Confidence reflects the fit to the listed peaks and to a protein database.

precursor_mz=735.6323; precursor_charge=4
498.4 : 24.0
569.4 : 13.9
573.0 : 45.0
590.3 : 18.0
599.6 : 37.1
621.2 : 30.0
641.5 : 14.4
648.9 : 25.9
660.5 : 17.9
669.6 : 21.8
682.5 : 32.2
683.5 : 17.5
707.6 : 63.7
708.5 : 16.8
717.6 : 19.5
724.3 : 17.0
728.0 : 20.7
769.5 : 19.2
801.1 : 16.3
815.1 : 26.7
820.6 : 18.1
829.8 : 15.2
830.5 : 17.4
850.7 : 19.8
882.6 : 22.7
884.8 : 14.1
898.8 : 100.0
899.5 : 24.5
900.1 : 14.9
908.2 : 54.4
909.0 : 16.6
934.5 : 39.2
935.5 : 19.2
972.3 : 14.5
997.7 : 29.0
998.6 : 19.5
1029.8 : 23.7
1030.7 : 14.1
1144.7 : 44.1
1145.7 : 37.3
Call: RILDAISIDKDVDGFHPLNIGC[Carbamidomethyl]LAMR
Confidence: almost certain
Theoretical neutral mass: 2938.5157 Da
Precursor error: -5.3 ppm
Explained intensity: 72%
Bonds covered: 14 of 25
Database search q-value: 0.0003
Protein: Uncharacterized protein (CHLRE_03g182450v5, A8JH65)
Fragment assignments: b16++ 898.8, y6 or b19+++ 707.6, y16++ 908.2, y10++ 573.0, y10 1144.7, y8 934.5, b16+++ 599.6, b6 682.5, b11++ 621.2, b9 997.7, y22+++ 815.1, b4 498.4, y18++ 1029.8, b8 882.6, b13++ 728.0, y15++ 850.7, b9 iso1 998.6, b7 769.5, y8 iso1 935.5, y7 820.6, b6 iso1 683.5, y14++ 801.1, y17++ 972.3, y11++ 641.5, b5 569.4

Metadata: Taxonomy: Chlamydomonas reinhardtii. Sample conditions: run type: fraction series; strain: UTEX 2337 (cell wall-less); material: whole cells; extract: nuclear extract (CelLytic PN kit); method: size exclusion fractionation (BioSep-SEC-s4000), Orbitrap Fusion; fraction: 34. The protein sample was treated with trypsin for digestion. Fragment masses are of low resolution, good to about 0.5 m/z.